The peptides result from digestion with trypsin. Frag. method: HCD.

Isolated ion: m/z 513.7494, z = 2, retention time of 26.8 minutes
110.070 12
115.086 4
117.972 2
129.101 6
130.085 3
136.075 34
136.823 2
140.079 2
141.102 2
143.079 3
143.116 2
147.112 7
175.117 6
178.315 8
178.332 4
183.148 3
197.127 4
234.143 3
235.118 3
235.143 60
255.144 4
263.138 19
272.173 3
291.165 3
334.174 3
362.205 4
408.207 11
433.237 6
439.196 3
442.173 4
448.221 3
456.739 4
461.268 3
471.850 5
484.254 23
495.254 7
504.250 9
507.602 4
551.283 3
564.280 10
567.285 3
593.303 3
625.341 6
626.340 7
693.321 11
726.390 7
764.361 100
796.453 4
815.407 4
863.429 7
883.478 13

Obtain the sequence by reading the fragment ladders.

Precursor (2+) at m/z 513.7494: neutral mass 1025.484 Da.

y ladder (C-terminus first), start = water + proton (19.018):
y1 147.112: +128.094 = K
y2 234.143: +87.031 = S
y3 291.165: +57.022 = G
y4 362.205: +71.040 = A
y5 433.237: +71.032 = A
y6 564.280: +131.043 = M
y7 693.321: +129.041 = E
y8 764.361: +71.040 = A
y9 863.429: +99.068 = V
Last y ion to whole peptide (MH+): 163.06 = Y

For the b series, read from the N-terminus and start from a proton (1.007):
b2 263.138: +262.131 = perhaps V + Y (order unknown)
b3 334.174: +71.036 = A

The matched sequence, YVAEMAAGSK, has a theoretical mass of 1025.485 Da.

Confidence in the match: near certain, 99%
Fragment assignments: 115.086 = internal-AA-CO, 129.101 = y1-H2O, 130.085 = y1-NH3, 136.075 = immonium Y, 143.079 = internal-AA, 147.112 = y1, 234.143 = y2, 235.143 = a2, 263.138 = b2, 291.165 = y3, 334.174 = b3, 362.205 = y4, 433.237 = y5, 564.280 = y6, 693.321 = y7, 764.361 = y8, 863.429 = y9